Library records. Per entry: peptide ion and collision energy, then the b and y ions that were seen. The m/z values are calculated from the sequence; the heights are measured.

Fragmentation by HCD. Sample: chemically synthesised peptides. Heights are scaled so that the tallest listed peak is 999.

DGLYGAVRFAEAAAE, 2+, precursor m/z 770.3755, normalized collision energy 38
148.060	999	y1
173.056	154	b2
219.098	744	y2
286.140	543	b3
290.135	73	y3
361.172	14	y4
416.719	59	b8++
449.203	67	b4
490.253	27	b9++
506.225	44	b5
525.772	38	b10++
577.262	74	b6
590.293	57	b11++
676.330	35	b7
832.431	168	b8
864.421	127	y8
963.489	154	y9
979.500	65	b9
1034.526	119	y10
1050.537	136	b10
1091.548	594	y11
1179.579	427	b11
1250.616	182	b12
1254.611	260	y12
1321.654	145	b13

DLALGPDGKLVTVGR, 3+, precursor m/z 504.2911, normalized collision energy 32
175.119	29	y1
229.118	456	b2
232.140	46	y2
300.155	281	b3
331.209	38	y3
386.756	9	y7++
413.239	17	b4
415.266	62	y8++
432.257	191	y4
470.261	6	b5
472.780	24	y9++
521.306	289	y10++
531.325	175	y5
540.308	6	b11++
549.817	999	y11++
606.359	430	y12++
640.366	5	b13++
641.878	616	y13++
644.409	234	y6
772.504	28	y7
829.525	76	y8
944.552	46	y9
980.541	14	b10
1041.605	18	y10
1098.627	37	y11

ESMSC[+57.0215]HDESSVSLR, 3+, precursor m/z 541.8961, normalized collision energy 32
175.119	276	y1
217.082	87	b2
237.655	19	y4++
288.203	69	y2
375.235	822	y3
474.303	432	y4
515.252	655	y9++
561.336	499	y5
595.267	435	y10++
638.783	999	y11++
648.367	431	y6
704.303	410	y12++
747.819	200	y13++
777.410	254	y7
892.437	446	y8
1029.496	172	y9

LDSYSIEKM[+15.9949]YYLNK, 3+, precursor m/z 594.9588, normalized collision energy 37
147.113	475	y1
229.118	907	b2
261.156	999	y2
316.150	134	b3
374.240	350	y3
488.252	43	y7++
537.303	256	y4
552.773	38	y8++
566.246	46	b5
609.315	43	y9++
652.831	114	y10++
700.366	238	y5
734.363	61	y11++
777.879	50	y12++
808.372	22	b7
835.393	43	y13++
847.402	134	y6
975.497	121	y7
1083.503	15	b9
1104.539	145	y8
1217.623	41	y9
1304.656	63	y10

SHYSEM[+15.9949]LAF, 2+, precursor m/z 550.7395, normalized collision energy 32
166.086	999	y1
225.098	96	b2
237.123	163	y2
302.622	15	b5++
376.139	315	b6++
388.162	102	b3
432.681	50	b7++
475.194	63	b4
604.236	184	b5
751.272	785	b6
864.356	325	b7
935.393	103	b8

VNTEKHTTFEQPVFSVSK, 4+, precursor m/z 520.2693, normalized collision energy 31
147.113	84	y1
214.119	133	b2
234.145	308	y2
284.160	43	y5++
315.166	41	b3
333.213	120	y3
382.221	164	y7++
396.528	25	b10+++
420.245	252	y4
439.214	40	b11+++
444.209	12	b4
456.233	30	b8++
529.767	100	b9++
567.314	999	y5
594.288	388	b10++
658.318	566	b11++
666.382	108	y6
763.435	197	y7
810.410	30	b7
873.428	25	b15++
911.458	15	b8

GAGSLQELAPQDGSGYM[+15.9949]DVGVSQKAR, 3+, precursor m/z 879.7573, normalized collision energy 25
129.066	27	b2
175.119	42	y1
186.087	32	b3
246.156	42	y2
273.119	97	b4
295.174	17	y5++
373.219	27	y7++
374.251	33	y3
386.203	130	b5
422.754	43	y8++
502.310	23	y4
514.262	75	b6
553.785	23	y10++
589.342	86	y5
635.316	15	y11++
643.305	87	b7
663.827	23	y12++
688.410	19	y6
707.343	14	y13++
735.854	77	y14++
745.432	143	y7
756.389	125	b8
793.367	36	y15++
827.426	211	b9
844.500	83	y8
857.397	23	y16++
905.923	999	y17++
941.442	415	y18++
959.527	38	y9
997.984	152	y19++
1062.505	120	y20++
1106.562	24	y10
1126.534	88	y21++
1183.076	15	y22++
1326.647	26	y12
1470.701	27	y14

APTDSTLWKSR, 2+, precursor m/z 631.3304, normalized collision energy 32
169.097	185	b2
175.119	492	y1
262.151	73	y2
270.145	87	b3
385.172	99	b4
390.246	134	y3
496.762	91	y8++
544.275	76	b10++
547.285	158	y9++
576.325	251	y4
595.812	999	y10++
689.409	161	y5
790.457	115	y6
877.489	328	y7
992.516	311	y8
1093.564	583	y9

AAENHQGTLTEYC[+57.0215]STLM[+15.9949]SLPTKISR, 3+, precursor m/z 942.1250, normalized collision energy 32
143.081	41	b2
175.119	165	y1
262.151	140	y2
351.219	83	y6++
375.235	88	y3
407.761	57	y7++
451.277	37	y8++
503.330	50	y4
512.246	74	b10++
523.226	131	b5
524.795	72	y9++
576.768	58	b11++
651.284	179	b6
658.299	80	b12++
701.430	999	y6
708.306	45	b7
738.315	52	b13++
809.354	78	b8
814.515	119	y7
836.923	60	y14++
901.547	465	y8
922.438	119	b9
1023.485	65	b10
1048.582	205	y9
1087.545	76	y19++
1152.528	244	b11
1161.666	108	y10
1262.714	62	y11
1315.591	153	b12
1349.746	73	y12
1475.622	45	b13
1663.702	41	b15

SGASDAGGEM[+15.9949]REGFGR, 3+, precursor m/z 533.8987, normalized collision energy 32
145.061	547	b2
175.119	31	y1
216.098	324	b3
303.130	63	b4
418.157	37	b5
434.708	66	y7++
436.230	53	y4
489.194	14	b6
499.230	27	y8++
527.740	90	y9++
556.251	559	y10++
565.273	37	y5
591.770	720	y11++
649.283	570	y12++
692.799	999	y13++
728.318	293	y14++
756.828	180	y15++

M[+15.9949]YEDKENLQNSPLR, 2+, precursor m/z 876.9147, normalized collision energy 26
175.119	234	y1
311.106	454	b2
385.256	460	y3
440.149	487	b3
472.288	486	y4
555.176	513	b4
586.331	438	y5
599.831	384	y10++
657.344	300	y11++
683.271	246	b5
714.389	668	y6
721.865	502	y12++
803.397	234	y13++
812.313	269	b6
827.473	335	y7
926.356	189	b7
941.516	677	y8
1039.440	233	b8
1070.559	999	y9
1198.654	518	y10
1313.681	413	y11
1368.574	61	b11
1442.723	78	y12

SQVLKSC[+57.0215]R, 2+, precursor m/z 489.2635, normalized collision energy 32
175.119	213	y1
216.098	999	b2
275.642	35	y4++
315.166	328	b3
332.184	65	y5++
335.150	43	y2
381.718	137	y6++
422.182	345	y3
445.747	26	y7++
550.277	575	y4
663.361	839	y5
762.429	779	y6

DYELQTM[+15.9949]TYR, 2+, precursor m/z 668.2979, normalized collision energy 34
175.119	191	y1
279.098	999	b2
338.182	148	y2
408.140	532	b3
439.230	199	y3
521.224	37	b4
586.265	138	y4
687.313	515	y5
815.372	496	y6
928.456	351	y7
1057.498	173	y8

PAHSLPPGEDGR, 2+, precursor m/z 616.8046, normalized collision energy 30
175.119	68	y1
232.140	152	y2
306.156	140	b3
364.172	23	y7++
393.188	92	b4
506.272	222	b5
532.760	250	y10++
568.278	41	y11++
630.284	69	y6
727.337	999	y7
840.421	138	y8
927.453	315	y9